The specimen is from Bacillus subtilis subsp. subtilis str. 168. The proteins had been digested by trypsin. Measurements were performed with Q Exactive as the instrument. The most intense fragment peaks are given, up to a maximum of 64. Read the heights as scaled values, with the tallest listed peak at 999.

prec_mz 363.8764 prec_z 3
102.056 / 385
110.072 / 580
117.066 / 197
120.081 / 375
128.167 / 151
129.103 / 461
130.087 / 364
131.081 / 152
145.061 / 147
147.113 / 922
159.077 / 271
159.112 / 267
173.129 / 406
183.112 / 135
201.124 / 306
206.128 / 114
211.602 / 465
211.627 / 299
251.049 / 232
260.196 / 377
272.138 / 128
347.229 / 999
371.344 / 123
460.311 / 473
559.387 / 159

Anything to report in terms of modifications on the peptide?
The answer is no.

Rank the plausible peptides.
1. GSVSAEVISLK	99%

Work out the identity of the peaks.
y1 at 147.113; y2 at 260.196; y3 at 347.229; y4 at 460.311; y5 at 559.387; b2 at 145.061; y1-H2O at 129.103; y1-NH3 at 130.087; a2 at 117.066; int(SA-CO) at 131.081; int(SA) at 159.077; int(IS-CO) at 173.129; int(IS-H2O) at 183.112; int(IS) at 201.124; Imm-E at 102.056

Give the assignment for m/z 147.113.
Identity of m/z 147.113: y1 - the last residue (K), charge 1+.